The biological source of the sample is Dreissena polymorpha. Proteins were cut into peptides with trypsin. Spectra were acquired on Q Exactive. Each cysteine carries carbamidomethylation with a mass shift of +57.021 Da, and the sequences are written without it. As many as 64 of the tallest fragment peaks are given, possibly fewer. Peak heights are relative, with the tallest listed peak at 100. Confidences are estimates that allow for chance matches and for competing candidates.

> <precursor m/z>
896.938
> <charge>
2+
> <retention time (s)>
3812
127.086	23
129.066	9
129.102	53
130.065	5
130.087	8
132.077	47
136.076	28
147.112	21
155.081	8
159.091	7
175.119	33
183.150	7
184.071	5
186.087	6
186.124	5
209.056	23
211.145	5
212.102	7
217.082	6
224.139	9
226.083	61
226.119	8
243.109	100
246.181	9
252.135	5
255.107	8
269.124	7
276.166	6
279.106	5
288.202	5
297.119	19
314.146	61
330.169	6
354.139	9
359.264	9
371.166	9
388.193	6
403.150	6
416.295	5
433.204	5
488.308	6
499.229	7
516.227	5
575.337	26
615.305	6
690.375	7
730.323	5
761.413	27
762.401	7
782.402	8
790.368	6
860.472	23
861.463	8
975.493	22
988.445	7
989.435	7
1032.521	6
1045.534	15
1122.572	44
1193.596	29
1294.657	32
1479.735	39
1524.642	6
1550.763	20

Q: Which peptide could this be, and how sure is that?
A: NQAGQTAFDVADSELVK - near certain

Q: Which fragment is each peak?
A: 147.112 (y1), 246.181 (y2), 359.264 (y3), 488.308 (y4), 575.337 (y5), 690.375 (y6), 761.413 (y7), 860.472 (y8), 975.493 (y9), 1122.572 (y10), 1193.596 (y11), 1294.657 (y12), 1479.735 (y14), 1550.763 (y15), 243.109 (b2), 314.146 (b3), 371.166 (b4), 499.229 (b5), 129.102 (y1-H2O), 130.087 (y1-NH3), 226.083 (b2-NH3), 297.119 (b3-NH3), 354.139 (b4-NH3), 129.066 (internal AG), 186.087 (internal GQ), 217.082 (internal SE)

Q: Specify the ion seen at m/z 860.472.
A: The peak at m/z 860.472 is y8: the last 8 residues (VADSELVK), charge 1+.

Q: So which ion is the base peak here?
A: m/z 243.109: b2, the first 2 residues (NQ), charge 1+.

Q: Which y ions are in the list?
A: y1, y2, y3, y4, y5, y6, y7, y8, y9, y10, y11, y12, y14 and y15.

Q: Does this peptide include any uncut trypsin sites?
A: Count: 0.